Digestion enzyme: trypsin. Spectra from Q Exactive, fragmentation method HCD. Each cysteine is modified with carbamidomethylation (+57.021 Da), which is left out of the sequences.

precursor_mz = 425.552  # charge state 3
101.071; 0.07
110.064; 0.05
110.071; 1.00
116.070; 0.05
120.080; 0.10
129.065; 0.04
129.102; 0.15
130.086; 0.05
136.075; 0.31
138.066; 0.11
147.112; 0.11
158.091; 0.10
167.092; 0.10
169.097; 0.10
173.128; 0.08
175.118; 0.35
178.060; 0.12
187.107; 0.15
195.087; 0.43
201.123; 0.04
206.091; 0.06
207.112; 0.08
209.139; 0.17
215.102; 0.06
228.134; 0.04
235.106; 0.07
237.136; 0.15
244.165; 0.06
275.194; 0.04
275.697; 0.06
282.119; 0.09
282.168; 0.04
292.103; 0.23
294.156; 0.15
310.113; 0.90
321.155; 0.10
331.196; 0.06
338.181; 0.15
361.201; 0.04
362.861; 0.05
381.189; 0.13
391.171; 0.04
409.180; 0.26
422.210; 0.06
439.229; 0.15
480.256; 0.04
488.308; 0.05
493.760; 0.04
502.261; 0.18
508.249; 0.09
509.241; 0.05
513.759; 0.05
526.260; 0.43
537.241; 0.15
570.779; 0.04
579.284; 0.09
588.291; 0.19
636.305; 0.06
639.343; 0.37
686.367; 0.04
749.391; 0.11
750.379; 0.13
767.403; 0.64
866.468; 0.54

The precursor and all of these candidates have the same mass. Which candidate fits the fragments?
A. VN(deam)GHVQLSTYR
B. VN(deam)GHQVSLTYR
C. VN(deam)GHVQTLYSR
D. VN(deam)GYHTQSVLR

Answer: A
Count the b and y ions that match: 13 for A, 11 for B, 10 for C and 4 for D.

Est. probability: 99%
Assignments:
  101.071 imm Q
  110.071 imm H
  136.075 imm Y
  158.091 y1-NH3
  167.092 internal GH-CO
  173.128 internal LS-CO
  175.118 y1
  187.107 a2
  195.087 internal GH
  201.123 internal LS
  209.139 internal HV-CO
  215.102 b2
  228.134 internal VQ
  237.136 internal HV
  294.156 internal GHV
  310.113 internal N(deam)GH
  321.155 y2-NH3
  338.181 y2
  381.189 a4
  391.171 b4-H2O
  409.180 b4
  422.210 internal GHVQ
  439.229 y3
  480.256 a5
  508.249 b5
  526.260 y4
  579.284 y10-H2O++
  588.291 y10++
  636.305 b6
  639.343 y5
  749.391 b7
  750.379 y6-NH3
  767.403 y6
  866.468 y7